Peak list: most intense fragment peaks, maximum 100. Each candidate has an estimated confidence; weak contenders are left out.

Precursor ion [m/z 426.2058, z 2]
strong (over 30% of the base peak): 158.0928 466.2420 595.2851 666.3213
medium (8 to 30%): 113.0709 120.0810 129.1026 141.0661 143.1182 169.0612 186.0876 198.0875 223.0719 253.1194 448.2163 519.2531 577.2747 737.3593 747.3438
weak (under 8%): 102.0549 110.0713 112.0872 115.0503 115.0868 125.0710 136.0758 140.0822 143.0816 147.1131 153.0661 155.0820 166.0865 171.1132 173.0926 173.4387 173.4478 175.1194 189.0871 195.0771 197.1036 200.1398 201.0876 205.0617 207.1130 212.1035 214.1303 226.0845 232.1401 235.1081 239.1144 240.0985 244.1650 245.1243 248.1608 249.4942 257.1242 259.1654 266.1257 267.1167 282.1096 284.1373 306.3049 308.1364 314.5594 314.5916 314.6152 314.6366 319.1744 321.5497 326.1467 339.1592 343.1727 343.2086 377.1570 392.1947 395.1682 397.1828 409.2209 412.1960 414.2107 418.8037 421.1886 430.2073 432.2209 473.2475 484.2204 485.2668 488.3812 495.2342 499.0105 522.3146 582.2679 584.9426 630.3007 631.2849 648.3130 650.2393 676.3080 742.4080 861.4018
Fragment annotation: y1 +F 166.0865; y2 +S 253.1194; y3 +R 409.2209; y4 +G 466.2420; y5 +E 595.2851; y6 +A 666.3213; y7 +A 737.3593; b2 +NA 186.0876; b3 +A 257.1242; y2-H2O 235.1081; y3-NH3 392.1947; y5-H2O 577.2747; y6-H2O 648.3130; b2-NH3 169.0612; b3-H2O 239.1144; b3-NH3 240.0985; b6-NH3 582.2679; a2 158.0928; int. AA-CO 115.0868; int. AA 143.0816; int. AE-CO 173.0926; int. AE 201.0876; int. GR 214.1303; int. EGR 343.1727; int. AEGR 414.2107; int. EGRS 430.2073; immonium E 102.0549; immonium R-NH3 112.0872; immonium F 120.0810
Possible sequences:
1. NAAEGRSF, 99%
Chemical formula: C35H54N12O13 | Error: +4.4 ppm | Source protein: Dual specificity protein phosphatase 3 (DUSP3, P51452) | Position in protein: 61-68 | Precursor neutral mass: 850.397 Da

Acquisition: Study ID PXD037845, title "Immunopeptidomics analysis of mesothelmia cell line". This sample is of Homo sapiens origin. These peptides were analyzed without prior protease digestion. The data come from Orbitrap Fusion.